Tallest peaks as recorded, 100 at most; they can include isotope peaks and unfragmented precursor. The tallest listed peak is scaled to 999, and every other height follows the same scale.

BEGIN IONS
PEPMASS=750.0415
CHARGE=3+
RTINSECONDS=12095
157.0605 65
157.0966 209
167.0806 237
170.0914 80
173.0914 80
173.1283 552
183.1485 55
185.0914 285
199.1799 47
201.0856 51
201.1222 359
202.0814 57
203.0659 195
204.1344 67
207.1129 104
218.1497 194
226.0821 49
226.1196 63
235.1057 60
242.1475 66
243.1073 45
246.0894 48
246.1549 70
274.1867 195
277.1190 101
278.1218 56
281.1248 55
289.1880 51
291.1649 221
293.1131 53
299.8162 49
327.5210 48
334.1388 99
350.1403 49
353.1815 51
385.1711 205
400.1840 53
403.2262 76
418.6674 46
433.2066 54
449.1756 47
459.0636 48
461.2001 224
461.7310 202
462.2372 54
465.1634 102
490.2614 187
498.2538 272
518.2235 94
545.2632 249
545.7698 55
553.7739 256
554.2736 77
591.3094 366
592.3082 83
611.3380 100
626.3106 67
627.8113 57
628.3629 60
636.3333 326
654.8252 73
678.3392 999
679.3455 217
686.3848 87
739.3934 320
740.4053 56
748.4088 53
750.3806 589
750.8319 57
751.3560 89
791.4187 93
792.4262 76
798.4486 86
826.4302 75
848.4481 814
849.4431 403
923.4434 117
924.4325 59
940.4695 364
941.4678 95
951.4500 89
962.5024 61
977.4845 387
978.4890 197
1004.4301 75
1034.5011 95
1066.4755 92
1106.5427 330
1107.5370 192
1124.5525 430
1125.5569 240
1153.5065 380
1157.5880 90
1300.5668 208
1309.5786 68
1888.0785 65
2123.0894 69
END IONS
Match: LPTGEIQSNPSFEGLSTSNAAK
Estimated confidence: 99%
Chemical formula: C96H154N26O36
Monoisotopic mass: 2247.1019 Da
Precursor error: +0.3 ppm
Matched intensity: 59%
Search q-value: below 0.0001
Source protein: Radial spoke head protein 9 homolog (TRIADDRAFT_26904, B3S0N2)
Position in protein: 163-184
Residues the ladder does not order: L1-E5, P10-S11, A21-K22
Peak identities:
- internal PS-CO, 157.10
- internal PS-H2O, 167.08
- a2, 183.15
- internal PS, 185.09
- y2-NH3, 201.12
- internal SN, 202.08
- internal SF-CO, 207.11
- y2, 218.15
- internal SF, 235.11
- internal IQ, 242.15
- internal FE, 277.12
- y3, 289.19
- internal FEG, 334.14
- internal PTGE, 385.17
- y4, 403.23
- internal PSFE, 461.20
- y5, 490.26
- b5, 498.25
- internal PSFEG, 518.22
- y11-H2O^2+, 553.77
- y11-H2O^2+ isotope, 554.27
- y6, 591.31
- y6 isotope, 592.31
- b6, 611.34
- internal PTGEIQ, 626.31
- y13^2+, 654.83
- y7, 678.34
- y7 isotope, 679.35
- b7, 739.39
- y8, 791.42
- y8 isotope, 792.43
- b8, 826.43
- y9, 848.45
- b9-NH3, 923.44
- b9, 940.47
- b9 isotope, 941.47
- y10, 977.48
- y10 isotope, 978.49
- b11-H2O, 1106.54
- b11-H2O isotope, 1107.54
- b11, 1124.55
- b11 isotope, 1125.56

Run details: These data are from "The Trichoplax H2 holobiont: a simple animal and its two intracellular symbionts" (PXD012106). Sample origin: Trichoplax sp. H2. Proteolytic enzyme: trypsin. MS instrument: Q Exactive | fragmentation: HCD.